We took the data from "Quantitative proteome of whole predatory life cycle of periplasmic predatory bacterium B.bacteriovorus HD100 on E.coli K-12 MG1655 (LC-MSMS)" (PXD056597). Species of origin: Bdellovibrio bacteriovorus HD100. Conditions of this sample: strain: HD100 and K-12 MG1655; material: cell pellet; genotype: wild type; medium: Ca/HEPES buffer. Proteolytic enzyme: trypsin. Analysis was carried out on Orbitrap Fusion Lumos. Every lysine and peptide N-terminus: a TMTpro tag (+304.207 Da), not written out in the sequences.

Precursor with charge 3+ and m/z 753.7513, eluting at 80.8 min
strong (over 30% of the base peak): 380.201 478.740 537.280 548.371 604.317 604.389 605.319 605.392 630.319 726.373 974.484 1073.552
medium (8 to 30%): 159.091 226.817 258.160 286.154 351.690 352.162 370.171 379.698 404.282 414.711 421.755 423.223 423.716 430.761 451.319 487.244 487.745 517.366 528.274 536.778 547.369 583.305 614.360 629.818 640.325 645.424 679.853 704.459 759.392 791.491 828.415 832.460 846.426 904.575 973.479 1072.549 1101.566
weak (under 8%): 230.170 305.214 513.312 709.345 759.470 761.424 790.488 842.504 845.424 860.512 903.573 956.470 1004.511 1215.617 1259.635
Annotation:
- cleaved tag, 305.214
- b1, 404.282
- y5, 513.312
- b2, 517.366
- y6, 614.360
- b3, 645.424
- b4, 759.470
- y7, 761.424
- y8, 832.460
- b5-H2O, 842.504
- b5, 860.512
- y10, 1004.511
- y11, 1101.566
- y12, 1215.617
Best hit: VIQNTLANPGDAFTGPLAR [probable]
Chemical formula: C94[13C]7H164N26[15N]2O30 | Error: -1.0 ppm | Intensity explained: 10% | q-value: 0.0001 | From protein: DUF2520 domain-containing protein (B9G79_01715, A0A1Z3N4H2) | Neutral mass: 2258.232 Da